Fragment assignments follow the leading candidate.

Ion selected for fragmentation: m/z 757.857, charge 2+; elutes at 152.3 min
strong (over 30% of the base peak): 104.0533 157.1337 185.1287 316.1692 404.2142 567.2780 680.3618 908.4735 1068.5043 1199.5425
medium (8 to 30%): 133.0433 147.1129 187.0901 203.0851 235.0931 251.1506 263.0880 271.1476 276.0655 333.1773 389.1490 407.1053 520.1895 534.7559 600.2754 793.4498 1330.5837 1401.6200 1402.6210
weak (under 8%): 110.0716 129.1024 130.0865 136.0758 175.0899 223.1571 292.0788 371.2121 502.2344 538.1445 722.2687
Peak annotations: 147.11 (y1); 333.18 (y3); 404.21 (y4); 567.28 (y5); 680.36 (y6); 793.45 (y7); 908.47 (y8); 1068.50 (y9); 534.76 (y9++); 1199.54 (y10); 600.28 (y10++); 1330.58 (y11); 1401.62 (y12); 185.13 (b2); 316.17 (b3); 722.27 (b6); 129.10 (y1-H2O); 130.09 (y1-NH3); 157.13 (a2); 175.09 (internal AM-CO); 203.09 (internal AM); 235.09 (internal MM-CO); 263.09 (internal MM); 276.07 (internal C(+57.02)D); 292.08 (internal MC(+57.02)); 389.15 (internal C(+57.02)DI); 407.11 (internal MC(+57.02)D); 502.23 (internal C(+57.02)DII); 520.19 (internal MC(+57.02)DI); 538.14 (internal MMC(+57.02)D); 104.05 (Imm-M); 133.04 (Imm-C(cam)); 136.08 (Imm-Y); 1402.62 (y12 iso1)
Match: LAMMC(+57.02)DIIYAGEK
Assignment confidence: very high
Mods: carbamidomethylation on C5; Calculated monoisotopic mass: 1513.6979 Da; Explained intensity: 91%; Protein: Enoyl-CoA hydratase, mitochondrial (ECHS1, P30084); Residues: 145-157; Order not shown by the fragments: G11-E12

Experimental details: The sample comes from Homo sapiens. Fragmentation mode: HCD.